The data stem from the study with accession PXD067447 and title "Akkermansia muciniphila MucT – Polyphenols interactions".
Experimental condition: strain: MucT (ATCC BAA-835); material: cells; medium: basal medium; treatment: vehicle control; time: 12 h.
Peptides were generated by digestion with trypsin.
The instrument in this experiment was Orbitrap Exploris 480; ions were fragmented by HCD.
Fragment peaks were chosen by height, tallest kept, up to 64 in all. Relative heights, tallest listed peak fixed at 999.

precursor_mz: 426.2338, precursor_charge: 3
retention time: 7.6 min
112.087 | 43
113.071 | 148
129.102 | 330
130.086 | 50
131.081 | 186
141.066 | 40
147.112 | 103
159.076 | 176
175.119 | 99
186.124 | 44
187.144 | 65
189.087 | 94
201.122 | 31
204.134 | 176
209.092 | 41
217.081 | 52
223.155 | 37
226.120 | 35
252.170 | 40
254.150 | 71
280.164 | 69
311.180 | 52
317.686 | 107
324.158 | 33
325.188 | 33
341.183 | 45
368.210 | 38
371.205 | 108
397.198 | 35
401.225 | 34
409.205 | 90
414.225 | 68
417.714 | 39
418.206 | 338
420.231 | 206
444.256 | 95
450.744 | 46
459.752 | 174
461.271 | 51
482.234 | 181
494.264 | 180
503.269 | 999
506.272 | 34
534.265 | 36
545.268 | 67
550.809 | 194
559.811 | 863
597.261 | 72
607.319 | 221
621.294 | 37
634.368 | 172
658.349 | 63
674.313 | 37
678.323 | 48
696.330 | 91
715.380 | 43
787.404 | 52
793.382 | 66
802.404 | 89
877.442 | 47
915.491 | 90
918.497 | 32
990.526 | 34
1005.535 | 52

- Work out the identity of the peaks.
  147.112 → y1 +K
204.134 → y2 +G
461.271 → y4 +EK
918.497 → y8
459.752 → y8^2
1005.535 → y9 +S
503.269 → y9^2
559.811 → y10^2 +L
159.076 → b2 +GT
129.102 → y1-H2O
130.086 → y1-NH3
186.124 → y2-H2O
715.380 → y6-NH3
450.744 → y8-H2O^2
494.264 → y9-H2O^2
550.809 → y10-H2O^2
141.066 → b2-H2O
254.150 → b3-H2O
341.183 → b4-H2O
131.081 → a2
420.231 → p-H2O^3
201.122 → int(LS)
371.205 → int(VRD)
112.087 → immonium R-NH3

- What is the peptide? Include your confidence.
  GTLSSVRDEKGK (0.99)

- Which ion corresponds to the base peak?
  The m/z 503.269 peak is y9^2, meaning the last 9 residues (SSVRDEKGK), charge 2+.

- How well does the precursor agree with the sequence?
  Error +1.0 ppm vs. calculated m/z 426.2334.

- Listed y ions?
  y1, y2, y4, y8, y9 and y10.